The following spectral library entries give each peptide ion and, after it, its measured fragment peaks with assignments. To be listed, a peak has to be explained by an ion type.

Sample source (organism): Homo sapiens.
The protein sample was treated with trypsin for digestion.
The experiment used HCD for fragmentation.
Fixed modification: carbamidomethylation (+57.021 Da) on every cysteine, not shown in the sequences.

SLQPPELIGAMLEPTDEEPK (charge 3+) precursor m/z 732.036
101.071 / 414 "immonium Q"
102.055 / 153 "immonium E"
104.053 / 282 "immonium M"
129.102 / 164 "y1-H2O"
130.086 / 68 "y1-NH3"
147.113 / 169 "y1"
171.113 / 76 "int(IG)"
173.129 / 561 "a2"
201.124 / 306 "b2"
215.139 / 73 "int(EL-CO)"
217.137 / 83 "int(ML-CO)"
227.103 / 62 "int(PE)"
242.150 / 65 "int(LQ)"
243.133 / 109 "int(EL)"
244.166 / 326 "y2"
245.132 / 89 "int(ML)"
260.108 / 55 "int(GAM)"
311.172 / 56 "b3-H2O"
314.135 / 69 "int(PTD)"
324.155 / 129 "int(PPE)"
329.182 / 127 "b3"
340.188 / 73 "int(PEL)"
355.198 / 71 "y3-H2O"
408.193 / 286 "y7^2+"
437.240 / 147 "int(PPEL)"
502.250 / 146 "y4"
550.325 / 151 "int(PPELI)"
572.221 / 213 "int(PTDEE)"
607.344 / 63 "int(PPELIG)"
617.276 / 84 "y5"
718.334 / 76 "y6"
765.413 / 76 "b7"
815.377 / 1000 "y7"
878.494 / 67 "b8"
926.403 / 125 "y8-H2O"
933.467 / 319 "y17^2+"
944.420 / 359 "y8"
1006.553 / 211 "b10"
1057.507 / 210 "y9"
1137.604 / 102 "b11"
1188.535 / 65 "y10"
1316.592 / 91 "y12"
Posterior probability: 99%

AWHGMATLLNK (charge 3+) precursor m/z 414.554
110.072 / 387 "immonium H"
129.103 / 670 "y1-H2O"
130.087 / 176 "y1-NH3"
147.113 / 382 "y1"
159.092 / 108 "immonium W"
187.144 / 320 "int(TL-CO)"
195.088 / 194 "int(HG)"
199.181 / 175 "int(LL-CO)"
215.139 / 159 "int(TL)"
227.176 / 109 "int(LL)"
228.135 / 134 "int(LN)"
230.129 / 164 "a2"
243.146 / 93 "y2-H2O"
244.129 / 288 "y2-NH3"
258.124 / 67 "b2"
261.156 / 1000 "y2"
324.146 / 185 "int(WH)"
326.128 / 123 "int(HGM)"
341.219 / 47 "int(LLN)"
357.213 / 85 "y3-NH3"
374.240 / 983 "y3"
377.173 / 57 "b3-H2O"
381.168 / 60 "int(WHG)"
395.184 / 219 "b3"
397.165 / 122 "int(HGMA)"
452.205 / 315 "b4"
487.325 / 540 "y4"
555.251 / 123 "a5"
583.245 / 326 "b5"
588.373 / 243 "y5"
626.288 / 83 "a6"
641.398 / 50 "y6-H2O"
654.283 / 298 "b6"
659.409 / 109 "y6"
737.319 / 259 "b7-H2O"
755.329 / 111 "b7"
847.473 / 55 "y8"
Posterior probability: 99%

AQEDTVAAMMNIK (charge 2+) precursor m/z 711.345
101.072 / 89 "immonium Q"
102.055 / 89 "immonium E"
104.053 / 97 "immonium M"
129.102 / 201 "y1-H2O"
130.087 / 110 "y1-NH3"
143.118 / 115 "int(VA-CO)"
147.113 / 210 "y1"
171.113 / 65 "int(VA)"
172.108 / 62 "a2"
183.077 / 590 "b2-NH3"
183.113 / 81 "int(TV-H2O)"
200.103 / 1000 "b2"
200.140 / 247 "int(NI-CO)"
201.124 / 108 "int(TV)"
228.135 / 84 "int(NI)"
246.091 / 69 "int(MN)"
258.109 / 82 "int(QE)"
260.198 / 91 "y2"
328.115 / 107 "int(EDT-H2O)"
329.147 / 163 "b3"
346.125 / 74 "int(EDT)"
357.213 / 76 "y3-NH3"
373.135 / 64 "int(QED)"
374.241 / 187 "y3"
444.172 / 61 "b4"
505.282 / 256 "y4"
545.221 / 79 "b5"
636.323 / 241 "y5"
666.821 / 93 "y12-H2O^2+"
707.358 / 375 "y6"
778.395 / 822 "y7"
877.461 / 243 "y8"
978.514 / 203 "y9"
1093.539 / 268 "y10"
1222.582 / 499 "y11"
Posterior probability: 99%

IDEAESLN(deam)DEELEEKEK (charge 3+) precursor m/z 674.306
102.056 / 128 "immonium E"
129.103 / 1000 "y1-H2O"
130.087 / 62 "y1-NH3"
147.113 / 138 "y1"
173.093 / 58 "int(EA-CO)"
183.078 / 26 "int(EA-H2O)"
199.073 / 27 "int(ES-H2O)"
201.088 / 124 "int(EA)"
201.124 / 303 "a2"
217.083 / 111 "int(ES)"
229.119 / 453 "b2"
245.077 / 235 "int(DE)"
258.146 / 119 "y2-H2O"
259.094 / 32 "int(EE)"
276.156 / 133 "y2"
288.121 / 69 "int(AES)"
316.115 / 118 "int(DEA)"
358.162 / 124 "b3"
404.252 / 81 "y3"
429.198 / 26 "b4"
445.159 / 56 "int(DEAE)"
533.294 / 84 "y4"
632.281 / 118 "y10^2+"
662.337 / 79 "y5"
688.826 / 27 "y11^2+"
689.329 / 31 "y11^2+ isotope"
732.342 / 107 "y12^2+"
775.418 / 73 "y6"
787.854 / 46 "y13-H2O^2+"
796.866 / 85 "y13^2+"
832.380 / 87 "y14^2+"
888.403 / 60 "y15-NH3^2+"
896.900 / 31 "y15^2+"
904.470 / 100 "y7"
954.421 / 98 "y16^2+"
1033.500 / 101 "y8"
1148.521 / 70 "y9"
1246.535 / 29 "y10-NH3"
1263.567 / 333 "y10"
1376.633 / 81 "y11"
1463.683 / 92 "y12"
Posterior probability: 90%